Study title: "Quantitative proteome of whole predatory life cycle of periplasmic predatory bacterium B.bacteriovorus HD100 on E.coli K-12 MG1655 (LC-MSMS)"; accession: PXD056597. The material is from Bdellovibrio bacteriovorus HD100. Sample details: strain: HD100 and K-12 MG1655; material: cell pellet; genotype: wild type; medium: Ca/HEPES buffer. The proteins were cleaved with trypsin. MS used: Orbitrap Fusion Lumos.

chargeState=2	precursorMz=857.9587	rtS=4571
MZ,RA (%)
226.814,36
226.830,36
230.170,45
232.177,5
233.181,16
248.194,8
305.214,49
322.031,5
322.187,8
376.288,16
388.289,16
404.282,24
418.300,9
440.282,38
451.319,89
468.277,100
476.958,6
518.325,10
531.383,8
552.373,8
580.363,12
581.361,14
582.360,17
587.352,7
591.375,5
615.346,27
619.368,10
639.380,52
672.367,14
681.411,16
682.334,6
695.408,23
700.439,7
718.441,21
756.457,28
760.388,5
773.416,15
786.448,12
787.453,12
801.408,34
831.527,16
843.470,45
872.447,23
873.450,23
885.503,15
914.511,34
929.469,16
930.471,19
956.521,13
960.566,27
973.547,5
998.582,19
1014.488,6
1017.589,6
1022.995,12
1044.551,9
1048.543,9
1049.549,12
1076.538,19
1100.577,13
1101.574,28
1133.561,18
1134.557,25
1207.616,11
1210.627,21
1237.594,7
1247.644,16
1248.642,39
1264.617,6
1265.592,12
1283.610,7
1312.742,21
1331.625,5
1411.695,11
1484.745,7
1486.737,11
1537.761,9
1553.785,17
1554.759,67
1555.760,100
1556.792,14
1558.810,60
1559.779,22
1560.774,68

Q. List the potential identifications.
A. [+304.2071]-YFGEAGFGMK[+304.2071]
Probability: 99%

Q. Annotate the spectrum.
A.
305.214	cleaved tag
440.282	a1
451.319	y1
468.277	b1
582.360	y2
587.352	a2
615.346	b2
639.380	y3
672.367	b3
773.416	a4
786.448	y4
801.408	b4
843.470	y5
872.447	b5
873.450	b5 13C
914.511	y6
929.469	b6
930.471	b6 13C
1048.543	a7
1049.549	a7 13C
1076.538	b7
1100.577	y8
1133.561	b8
1247.644	y9
Likely interfering peptide: [+304.2071]-VGGTVLEGFTK[+304.2071] (2+, m/z 858.51): b3 518.325, b5 718.441, y4 756.457, b6 831.527, y5 885.503, b7 960.566, y6 998.582, b8 1017.589, y10 1312.742